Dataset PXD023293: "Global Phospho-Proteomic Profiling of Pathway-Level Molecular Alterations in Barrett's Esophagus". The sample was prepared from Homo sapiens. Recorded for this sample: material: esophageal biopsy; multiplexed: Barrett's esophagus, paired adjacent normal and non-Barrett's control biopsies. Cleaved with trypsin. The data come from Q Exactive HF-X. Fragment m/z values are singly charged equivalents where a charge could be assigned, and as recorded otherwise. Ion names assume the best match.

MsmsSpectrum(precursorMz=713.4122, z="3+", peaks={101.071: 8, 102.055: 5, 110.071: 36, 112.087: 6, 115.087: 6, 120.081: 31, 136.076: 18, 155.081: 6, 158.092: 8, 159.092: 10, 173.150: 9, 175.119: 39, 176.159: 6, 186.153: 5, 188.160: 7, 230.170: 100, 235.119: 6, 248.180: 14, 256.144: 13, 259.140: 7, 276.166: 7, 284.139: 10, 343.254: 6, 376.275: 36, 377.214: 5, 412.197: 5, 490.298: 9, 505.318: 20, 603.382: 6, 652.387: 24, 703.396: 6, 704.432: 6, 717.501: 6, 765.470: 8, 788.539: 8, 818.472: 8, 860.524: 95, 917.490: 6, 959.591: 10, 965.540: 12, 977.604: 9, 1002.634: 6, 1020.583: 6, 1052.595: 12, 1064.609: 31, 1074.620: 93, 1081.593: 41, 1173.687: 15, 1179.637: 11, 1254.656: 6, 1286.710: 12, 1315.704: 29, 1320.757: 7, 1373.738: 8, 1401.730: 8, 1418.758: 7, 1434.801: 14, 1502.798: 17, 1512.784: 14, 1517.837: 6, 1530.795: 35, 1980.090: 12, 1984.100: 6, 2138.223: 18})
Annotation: 175.119 [y1]; 276.166 [y2]; 377.214 [y3]; 490.298 [y4]; 603.382 [y5]; 704.432 [y6]; 818.472 [y7]; 965.540 [y8]; 1064.609 [y9]; 1179.637 [y10]; 860.524 [b4]; 959.591 [b5]; 1074.620 [b6]; 1173.687 [b7]; 1320.757 [b8]; 1434.801 [b9]; 158.092 [y1-NH3]; 259.140 [y2-NH3]; 1517.837 [b10-H2O]; 717.501 [a3]; 2138.223 [precursor]; 112.087 [imm. R-NH3]; 120.081 [imm. F]; 230.170 [intact tag]
Rank 1: (tmt)-K(tmt)GTDVN(deam)VFNTILTTR
Chance of being right: 0.99
Mods: a TMT 6/10/11-plex tag on the N-terminus, a TMT 6/10/11-plex tag on K1 and deamidation on N6
Molecular formula: C89[13C]8H162N22[15N]2O29
Theoretical neutral mass: 2137.2149 Da
Precursor error: -0.0 ppm
Share of listed intensity explained: 52%
Backbone bonds with an ion: 11 of 14
Protein: Annexin A1 (ANXA1, P04083)
Position in protein: 214-228
Neutral mass: 2137.215 Da
Residues whose order the peaks leave open: K1-D4